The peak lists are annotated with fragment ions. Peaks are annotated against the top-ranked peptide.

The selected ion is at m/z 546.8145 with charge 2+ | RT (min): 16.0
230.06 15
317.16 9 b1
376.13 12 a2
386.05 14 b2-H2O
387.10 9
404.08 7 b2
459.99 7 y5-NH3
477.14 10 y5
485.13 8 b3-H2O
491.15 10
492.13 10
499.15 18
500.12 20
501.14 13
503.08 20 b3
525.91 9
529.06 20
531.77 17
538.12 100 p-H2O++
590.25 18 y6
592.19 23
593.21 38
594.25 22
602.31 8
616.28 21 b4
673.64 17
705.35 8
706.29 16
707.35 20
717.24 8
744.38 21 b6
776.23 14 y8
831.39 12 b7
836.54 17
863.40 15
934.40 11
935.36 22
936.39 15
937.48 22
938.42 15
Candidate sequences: {"(tmt)-SSVIGASSR": "99%"}
Molecular formula: C42[13C]4H82N13[15N]O16 | Theoretical neutral mass: 1091.6138 Da | Error: +0.6 ppm | Source protein: Phosducin-like protein (Pdcl, Q9DBX2) | Position in protein: 219-227 | Order not fixed by the main ion series: G5-A6, S8-R9

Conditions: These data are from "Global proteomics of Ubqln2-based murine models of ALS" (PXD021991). Organisms in this study: Homo sapiens and Mus musculus. Conditions of this sample: material: hippocampus; tmt channels: Ubqln2 knockout and wild type littermates mixed; method: TMT10-plex SPS-MS3, Orbitrap Fusion; fraction: 4. The proteins had been digested by trypsin. Fragmentation method: CID. Expect fragment mass errors of up to 0.5 m/z.